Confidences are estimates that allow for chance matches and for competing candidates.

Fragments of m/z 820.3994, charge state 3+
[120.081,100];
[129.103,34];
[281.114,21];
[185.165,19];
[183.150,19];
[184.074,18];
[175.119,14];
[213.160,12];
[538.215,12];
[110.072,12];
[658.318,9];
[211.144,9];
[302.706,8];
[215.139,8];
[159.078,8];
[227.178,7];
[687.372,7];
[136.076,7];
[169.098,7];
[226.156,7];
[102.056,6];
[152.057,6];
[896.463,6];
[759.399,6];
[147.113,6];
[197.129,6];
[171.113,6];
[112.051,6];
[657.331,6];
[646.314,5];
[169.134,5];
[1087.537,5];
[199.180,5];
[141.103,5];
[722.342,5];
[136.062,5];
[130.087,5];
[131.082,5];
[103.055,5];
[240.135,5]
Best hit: IVEPLTGAGSTVS(ph)EAAHLINERD
Reliability: 30%
Other contenders: IVEPLTGAGST(ph)VSEAAHLINERD (prob. 10%); IVEPLTGAGS(ph)TVSEAAHLINERD (prob. 10%); IVEPLT(ph)GAGSTVSEAAHLINERD (prob. 5%)
Too few site-determining ions to place the modification firmly.
Measured neutral mass: 2458.176 Da
Identified fragments, taking the likeliest candidate:
102.06,Imm-E
110.07,Imm-H
185.17,a2
213.16,b2
646.31,y5
759.40,y6
896.46,y7

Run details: The sample originates from Neurospora crassa. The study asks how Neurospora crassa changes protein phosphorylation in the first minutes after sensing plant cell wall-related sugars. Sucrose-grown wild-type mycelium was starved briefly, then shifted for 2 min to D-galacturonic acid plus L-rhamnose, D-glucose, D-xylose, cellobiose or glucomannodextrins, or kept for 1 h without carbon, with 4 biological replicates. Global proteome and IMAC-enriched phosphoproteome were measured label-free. Sample details: strain: FGSC 2489; genotype: wild type; medium: Vogel's salts, pre-grown on 2% sucrose; treatment: cellobiose; dose: 0.5%; time: 2 minute; extract: IMAC phosphopeptide enrichment. Digestion protease: trypsin. Mass spectrometer: Q Exactive.